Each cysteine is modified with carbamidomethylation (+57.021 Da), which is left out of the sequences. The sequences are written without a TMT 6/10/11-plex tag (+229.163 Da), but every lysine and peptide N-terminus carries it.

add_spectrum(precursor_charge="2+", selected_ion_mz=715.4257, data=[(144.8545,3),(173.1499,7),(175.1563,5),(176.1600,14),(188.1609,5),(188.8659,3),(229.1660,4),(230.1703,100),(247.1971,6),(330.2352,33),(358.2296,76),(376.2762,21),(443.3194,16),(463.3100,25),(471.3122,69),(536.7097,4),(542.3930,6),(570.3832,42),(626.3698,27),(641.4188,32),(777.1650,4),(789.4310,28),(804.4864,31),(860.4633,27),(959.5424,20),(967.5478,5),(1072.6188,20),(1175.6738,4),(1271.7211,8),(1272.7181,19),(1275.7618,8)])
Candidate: QLVAYYSK, probability 0.99
Formula: C62[13C]8H110N12[15N]2O17
Theoretical neutral mass: 1428.8382 Da
Error: -1.0 ppm
Explained intensity: 86%
Bond coverage: 7 of 7
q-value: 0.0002
Organism: Homo sapiens
Precursor neutral mass: 1428.837 Da
Specificity: one end was not made by the enzyme
Peak labels: y1 (376.28), y2 (463.31), y3 (626.37), y4 (789.43), y5 (860.46), y6 (959.54), y7 (1072.62), b1 (358.23), b2 (471.31), b3 (570.38), b4 (641.42), b5 (804.49), b6 (967.55), a1 (330.24), a2 (443.32), a3 (542.39), cleaved tag (230.17)

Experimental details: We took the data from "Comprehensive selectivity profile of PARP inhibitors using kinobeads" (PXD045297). The sample was sourced from Homo sapiens. Sample conditions: material: lysate mix of HEK293, K-562, HepG2 cells and placenta; method: kinobeads pull-down, TMT labelled. The proteins were cleaved with trypsin.